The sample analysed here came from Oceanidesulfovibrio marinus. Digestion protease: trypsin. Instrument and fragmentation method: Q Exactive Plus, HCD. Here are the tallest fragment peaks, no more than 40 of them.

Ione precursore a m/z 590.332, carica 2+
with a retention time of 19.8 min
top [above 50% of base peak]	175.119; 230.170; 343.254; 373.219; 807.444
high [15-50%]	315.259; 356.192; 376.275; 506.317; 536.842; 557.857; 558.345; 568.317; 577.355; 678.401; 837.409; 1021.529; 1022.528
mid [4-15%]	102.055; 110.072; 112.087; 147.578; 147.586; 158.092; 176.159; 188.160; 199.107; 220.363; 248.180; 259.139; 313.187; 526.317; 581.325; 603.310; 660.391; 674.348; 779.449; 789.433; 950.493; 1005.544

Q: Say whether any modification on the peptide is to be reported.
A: Yes. On the peptide: a TMT 6/10/11-plex tag on the N-terminus.

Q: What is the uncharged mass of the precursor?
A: The neutral mass is 1178.649 Da, from (m/z − 1.00728) × 2.

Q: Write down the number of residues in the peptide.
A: A total of 8 residues.

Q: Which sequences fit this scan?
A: [TMT6plex]-IYATEPTR (0.99)

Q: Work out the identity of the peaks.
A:
- 373.22: y3
- 230.17: whole tag
- 175.12: y1
- 807.44: b5
- 343.25: b1
- 837.41: y7
- 356.19: y3-17
- 315.26: a1
- 506.32: b2
- 678.40: b4
- 577.36: b3
- 779.45: a5
- 581.33: precursor-18^2
- 674.35: y6
- 158.09: y1-17
- 789.43: b5-18
- 199.11: PT internal
- 1005.54: b7
- 603.31: y5
- 660.39: b4-18
- 112.09: imm. R-17
- 259.14: y2-17
- 102.06: imm. E

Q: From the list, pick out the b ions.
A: b1, b2, b3, b4, b5 and b7.